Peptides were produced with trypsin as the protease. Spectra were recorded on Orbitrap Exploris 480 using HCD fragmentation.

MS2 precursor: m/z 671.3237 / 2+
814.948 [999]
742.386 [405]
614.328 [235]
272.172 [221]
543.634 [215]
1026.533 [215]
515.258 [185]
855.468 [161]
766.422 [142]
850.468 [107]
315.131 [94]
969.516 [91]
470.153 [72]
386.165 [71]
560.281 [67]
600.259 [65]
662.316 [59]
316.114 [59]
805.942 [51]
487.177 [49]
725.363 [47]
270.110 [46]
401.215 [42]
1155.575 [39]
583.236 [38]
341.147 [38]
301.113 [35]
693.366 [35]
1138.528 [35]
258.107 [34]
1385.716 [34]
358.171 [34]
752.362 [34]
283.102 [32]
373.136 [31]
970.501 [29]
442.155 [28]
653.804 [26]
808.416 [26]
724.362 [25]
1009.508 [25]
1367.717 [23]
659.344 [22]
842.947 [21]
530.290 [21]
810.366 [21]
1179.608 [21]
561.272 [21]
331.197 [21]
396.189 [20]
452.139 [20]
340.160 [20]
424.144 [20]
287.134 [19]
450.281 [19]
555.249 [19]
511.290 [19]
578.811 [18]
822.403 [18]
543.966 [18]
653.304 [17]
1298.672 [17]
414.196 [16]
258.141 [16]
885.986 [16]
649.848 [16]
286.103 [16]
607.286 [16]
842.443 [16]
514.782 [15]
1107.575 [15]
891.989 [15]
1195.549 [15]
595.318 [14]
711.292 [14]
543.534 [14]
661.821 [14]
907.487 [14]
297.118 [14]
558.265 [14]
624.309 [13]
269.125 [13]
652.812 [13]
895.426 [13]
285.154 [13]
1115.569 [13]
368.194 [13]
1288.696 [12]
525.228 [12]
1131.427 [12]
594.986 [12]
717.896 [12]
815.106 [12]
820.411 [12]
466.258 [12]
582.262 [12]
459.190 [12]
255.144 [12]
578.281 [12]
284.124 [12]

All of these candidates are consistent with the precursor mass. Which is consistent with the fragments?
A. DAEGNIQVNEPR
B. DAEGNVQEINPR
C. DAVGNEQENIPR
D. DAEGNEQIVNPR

Chosen: A (DAEGNIQVNEPR). b and y ions with a match: 13 for A, 9 for B, 3 for C and 9 for D.

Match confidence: confident
Annotation:
255.144,y2-17
258.107,int AEG
272.172,y2
283.102,int EGN-18
285.154,int GNI
301.113,int EGN
316.114,b3
341.147,int NEP
373.136,b4
401.215,y3
414.196,int EGNI
470.153,b5-17
487.177,b5
515.258,y4
583.236,b6-17
600.259,b6
614.328,y5
662.316,precursor-18^2
711.292,b7-17
725.363,y6-17
742.386,y6
810.366,b8-17
855.468,y7
969.516,y8
1009.508,y9-17
1026.533,y9
1155.575,y10
Likely also present: GADAAPPVRPPAGGAQAGAASPK (3+), giving b4 315.131, y3 331.197, b5 386.165, y6 530.290, y14 1179.608